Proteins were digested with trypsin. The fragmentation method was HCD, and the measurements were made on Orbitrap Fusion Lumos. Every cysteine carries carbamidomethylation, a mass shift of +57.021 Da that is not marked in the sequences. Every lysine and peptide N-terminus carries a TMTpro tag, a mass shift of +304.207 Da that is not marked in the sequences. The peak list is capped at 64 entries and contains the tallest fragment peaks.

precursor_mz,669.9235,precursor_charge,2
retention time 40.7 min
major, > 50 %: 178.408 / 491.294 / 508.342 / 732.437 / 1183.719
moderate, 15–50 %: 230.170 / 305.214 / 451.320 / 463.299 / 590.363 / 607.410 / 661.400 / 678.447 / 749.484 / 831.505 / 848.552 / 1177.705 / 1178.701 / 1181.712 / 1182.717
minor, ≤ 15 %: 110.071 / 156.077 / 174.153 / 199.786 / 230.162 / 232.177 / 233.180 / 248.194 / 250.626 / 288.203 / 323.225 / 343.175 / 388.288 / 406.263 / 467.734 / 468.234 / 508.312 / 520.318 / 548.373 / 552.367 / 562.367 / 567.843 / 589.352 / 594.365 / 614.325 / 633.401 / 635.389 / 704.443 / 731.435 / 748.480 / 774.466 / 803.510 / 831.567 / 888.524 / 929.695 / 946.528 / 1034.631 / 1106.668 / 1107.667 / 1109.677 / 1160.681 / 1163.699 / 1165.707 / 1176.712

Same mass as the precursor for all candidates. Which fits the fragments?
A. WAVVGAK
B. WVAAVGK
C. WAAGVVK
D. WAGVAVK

B fits best. Matched ions (b and y): 6 for A, 12 for B, 4 for C and 4 for D.

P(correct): 0.99
Peaks accounted for: 305.214: intact tag, 451.320: y1, 463.299: a1, 491.294: b1, 508.342: y2, 562.367: a2, 590.363: b2, 607.410: y3, 633.401: a3, 661.400: b3, 678.447: y4, 704.443: a4, 732.437: b4, 749.484: y5, 803.510: a5, 831.505: b5, 848.552: y6, 888.524: b6